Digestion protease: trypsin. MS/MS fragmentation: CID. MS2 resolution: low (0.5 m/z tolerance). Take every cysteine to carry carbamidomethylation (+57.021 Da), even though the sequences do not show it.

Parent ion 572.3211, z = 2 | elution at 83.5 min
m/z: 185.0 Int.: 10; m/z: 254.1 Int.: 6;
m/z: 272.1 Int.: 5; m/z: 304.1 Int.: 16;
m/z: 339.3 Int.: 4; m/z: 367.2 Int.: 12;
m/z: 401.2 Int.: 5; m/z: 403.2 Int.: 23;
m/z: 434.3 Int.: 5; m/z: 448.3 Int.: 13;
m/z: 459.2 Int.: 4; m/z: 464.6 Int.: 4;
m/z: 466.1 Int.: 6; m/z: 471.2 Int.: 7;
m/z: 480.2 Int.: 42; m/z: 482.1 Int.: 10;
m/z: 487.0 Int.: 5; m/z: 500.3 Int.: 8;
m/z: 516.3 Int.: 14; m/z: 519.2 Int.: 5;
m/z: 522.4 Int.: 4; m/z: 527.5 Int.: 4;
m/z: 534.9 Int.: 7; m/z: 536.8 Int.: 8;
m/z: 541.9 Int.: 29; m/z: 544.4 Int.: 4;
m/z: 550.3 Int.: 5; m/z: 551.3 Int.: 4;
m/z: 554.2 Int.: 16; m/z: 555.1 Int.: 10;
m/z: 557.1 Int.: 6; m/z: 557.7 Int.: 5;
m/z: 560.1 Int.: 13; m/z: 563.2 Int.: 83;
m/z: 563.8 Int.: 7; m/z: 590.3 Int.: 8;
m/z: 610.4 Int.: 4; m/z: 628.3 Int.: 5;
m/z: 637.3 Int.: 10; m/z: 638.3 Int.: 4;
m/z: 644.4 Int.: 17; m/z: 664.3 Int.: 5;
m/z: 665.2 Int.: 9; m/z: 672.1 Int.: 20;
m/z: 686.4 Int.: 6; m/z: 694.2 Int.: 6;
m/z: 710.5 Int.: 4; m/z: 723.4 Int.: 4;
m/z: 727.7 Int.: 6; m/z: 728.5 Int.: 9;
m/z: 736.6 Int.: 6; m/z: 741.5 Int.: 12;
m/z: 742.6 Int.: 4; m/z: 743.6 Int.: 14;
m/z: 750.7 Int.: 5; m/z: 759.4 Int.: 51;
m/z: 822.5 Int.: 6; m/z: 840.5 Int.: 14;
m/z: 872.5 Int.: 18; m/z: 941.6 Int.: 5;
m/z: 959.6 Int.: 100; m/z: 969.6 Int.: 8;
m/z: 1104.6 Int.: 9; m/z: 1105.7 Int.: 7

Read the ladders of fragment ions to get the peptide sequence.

The precursor has m/z 572.3211 and charge 2+, which gives a neutral mass of 1142.628 Da.

The y ions, taken from the C-terminus, build up from water plus a proton (19.018):
y2 304.1: +285.1 = a gap consistent with E + R, or V + W
y3 403.2: +99.1 = V
y4 516.3: +113.1 = L/I
y5 644.4: +128.1 = K/Q
y6 759.4: +115.0 = D
y7 872.5: +113.1 = L/I
y8 959.6: +87.1 = S
Spacing between the final y ion and MH+: 184.0 = a gap consistent with A + L/I, or P + S

b series from the N-terminal end, starting value H+ (1.007):
b2 185.0: +184.0 = a gap consistent with A + L/I, or P + S
b3 272.1: +87.1 = S
b5 500.3: +228.2 = a gap consistent with D + L/I, or E + V, or M + P, or N + N
b6 628.3: +128.0 = K/Q
b7 741.5: +113.2 = L/I
b8 840.5: +99.0 = V
b9 969.6: +129.1 = E
From the end of the b ladder to the whole peptide (MH+, less water): 156.0 = R

From these steps alone: (184.0 Da)SLD(K/Q)LVER. L = Leu or Ile.

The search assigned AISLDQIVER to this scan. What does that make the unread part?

Gap 184.0 -> AI (184.121)
The whole peptide comes to 1142.630 Da, against 1142.628 measured.

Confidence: 99%
Ion assignments:
  304.1 y2
  403.2 y3
  516.3 y4
  644.4 y5
  759.4 y6
  872.5 y7
  959.6 y8
  480.2 y8++
  536.8 y9++
  185.0 b2
  272.1 b3
  500.3 b5
  628.3 b6
  741.5 b7
  840.5 b8
  969.6 b9
  254.1 b3-H2O
  367.2 b4-H2O
  610.4 b6-H2O
  723.4 b7-H2O
  822.5 b8-H2O
  563.2 precursor-H2O++
  742.6 b7 isotope